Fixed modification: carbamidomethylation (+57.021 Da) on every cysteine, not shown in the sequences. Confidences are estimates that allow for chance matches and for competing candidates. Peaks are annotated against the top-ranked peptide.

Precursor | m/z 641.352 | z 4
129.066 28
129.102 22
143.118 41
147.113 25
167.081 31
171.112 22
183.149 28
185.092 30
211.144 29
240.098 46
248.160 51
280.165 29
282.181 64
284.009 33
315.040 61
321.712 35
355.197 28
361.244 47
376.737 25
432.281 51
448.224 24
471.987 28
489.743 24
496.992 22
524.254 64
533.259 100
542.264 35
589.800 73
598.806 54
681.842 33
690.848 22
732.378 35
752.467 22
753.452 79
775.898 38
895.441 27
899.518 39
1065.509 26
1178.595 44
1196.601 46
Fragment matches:
m/z 129.10: y1-18
m/z 143.12: internal-LG-28
m/z 147.11: y1
m/z 167.08: internal-PS-18
m/z 171.11: internal-LG
m/z 183.15: internal-LP-28
m/z 185.09: internal-PS
m/z 211.14: internal-LP
m/z 248.16: y2
m/z 282.18: internal-PLA
m/z 321.71: y6^2+
m/z 355.20: internal-PSLG
m/z 361.24: y3
m/z 376.74: y7-18^2+
m/z 432.28: y4
m/z 448.22: b8^2+
m/z 489.74: b9-18^2+
m/z 533.26: b10-18^2+
m/z 542.26: b10^2+
m/z 589.80: b11-18^2+
m/z 598.81: b11^2+
m/z 681.84: b13-18^2+
m/z 690.85: b13^2+
m/z 732.38: b7
m/z 752.47: y7-18
m/z 753.45: y7-17
m/z 775.90: b15^2+
m/z 895.44: b8
m/z 899.52: y8
m/z 1065.51: b10-18
m/z 1178.60: b11-18
m/z 1196.60: b11
ID: SLHGSHLYTSLPSLGLEQPLALTK (0.99)
Modified residues: none; Calculated monoisotopic mass: 2561.3853 Da; Organism: Homo sapiens; Observed mass: 2561.379 Da

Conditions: The sample analysed here came from Homo sapiens. Fragmentation used: HCD.